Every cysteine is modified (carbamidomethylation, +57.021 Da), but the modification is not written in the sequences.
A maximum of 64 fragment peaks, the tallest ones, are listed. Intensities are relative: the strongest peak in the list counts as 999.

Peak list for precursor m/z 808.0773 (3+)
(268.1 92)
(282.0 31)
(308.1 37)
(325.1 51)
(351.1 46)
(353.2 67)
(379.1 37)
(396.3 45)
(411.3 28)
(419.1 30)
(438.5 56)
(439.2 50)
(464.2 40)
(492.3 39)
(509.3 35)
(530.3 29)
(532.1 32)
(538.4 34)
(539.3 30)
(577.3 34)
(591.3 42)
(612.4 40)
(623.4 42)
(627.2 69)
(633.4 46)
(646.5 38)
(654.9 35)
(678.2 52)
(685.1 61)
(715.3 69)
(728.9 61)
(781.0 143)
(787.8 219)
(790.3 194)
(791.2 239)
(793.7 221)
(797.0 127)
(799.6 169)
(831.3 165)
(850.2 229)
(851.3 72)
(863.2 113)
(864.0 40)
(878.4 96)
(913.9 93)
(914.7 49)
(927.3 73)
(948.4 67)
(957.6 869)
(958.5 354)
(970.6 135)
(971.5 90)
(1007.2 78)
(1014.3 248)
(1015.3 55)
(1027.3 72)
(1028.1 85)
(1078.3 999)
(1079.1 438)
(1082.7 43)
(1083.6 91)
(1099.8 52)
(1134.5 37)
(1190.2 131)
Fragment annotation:
b_2	268.1
b_3-NH3	308.1
b_3	325.1
b_4-NH3	379.1
b_4	396.3
b_5	509.3
y_11++	654.9
b_15-NH3++ or b_15-H2O++	787.8
y_7	831.3
y_15++	850.2
y_16++	913.9
y_17++	957.6
y_18++	1014.3
y_20++	1078.3
y_21++	1134.5
Peptide candidates:
1. [Delta:H(2)C(2)]-QIGAISQGM[Oxidation]SVQLHVPYSEHAK, 0.80
Observed mass: 2421.210 Da

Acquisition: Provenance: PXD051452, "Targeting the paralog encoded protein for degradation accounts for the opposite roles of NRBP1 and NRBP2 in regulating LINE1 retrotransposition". The biological source of the sample is Homo sapiens. Sample conditions: strain: MCF-7; material: cells; extract: immunoprecipitate, in-gel trypsin digest. Enzyme used for proteolysis: trypsin. Expect fragment mass errors of up to 0.5 m/z.